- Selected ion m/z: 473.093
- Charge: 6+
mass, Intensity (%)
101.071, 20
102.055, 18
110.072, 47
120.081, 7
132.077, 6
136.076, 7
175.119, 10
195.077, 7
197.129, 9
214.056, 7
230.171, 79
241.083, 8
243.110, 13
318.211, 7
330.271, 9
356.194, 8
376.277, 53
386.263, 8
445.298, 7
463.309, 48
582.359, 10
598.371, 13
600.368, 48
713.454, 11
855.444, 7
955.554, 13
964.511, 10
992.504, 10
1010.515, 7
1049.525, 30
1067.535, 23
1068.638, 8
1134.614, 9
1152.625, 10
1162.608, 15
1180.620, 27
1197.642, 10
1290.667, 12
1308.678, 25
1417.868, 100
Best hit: EEK(tmt)EQHGLQLQSEINQLHSK(tmt) 99%
Molecular formula: C116[13C]8H203N33[15N]2O40; Intensity explained: 72%; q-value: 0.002; Protein match: Early endosome antigen 1 (EEA1, Q15075); Residues: 403-422; Organism: Homo sapiens; Observed mass: 2832.514 Da
Fragment matches:
- intact tag, 230.17
- y1, 376.28
- y3, 600.37
- y2, 463.31
- Imm-H, 110.07
- b7-H2O, 1049.53
- b8, 1180.62
- b9, 1308.68
- b7, 1067.54
- Imm-Q, 101.07
- a1, 102.06
- b8-H2O, 1162.61
- y6, 955.55
- int(NQ), 243.11
- b9-H2O, 1290.67
- y4, 713.45
- a8, 1152.63
- b6-H2O, 992.50
- y3-H2O, 582.36
- b2-H2O, 241.08
- int(INQ), 356.19
- y7, 1068.64
- b5-H2O, 855.44
- y2-H2O, 445.30
- b6, 1010.52

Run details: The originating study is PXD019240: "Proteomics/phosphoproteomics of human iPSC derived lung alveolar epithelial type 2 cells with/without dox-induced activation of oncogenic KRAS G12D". This one is from Homo sapiens. The sample: strain: iPSC line with NKX2-1 GFP and SFTPC tdTomato reporters; material: iPSC-derived alveolar epithelial type 2 cells; genotype: doxycycline-inducible KRAS G12D in AAVS1; extract: whole proteome; tmt mix: doxycycline vs vehicle. Cleavage enzyme: trypsin. Spectra were acquired on Q Exactive HF-X. Where isotope peaks gave a fragment's charge, it was converted to its singly charged m/z.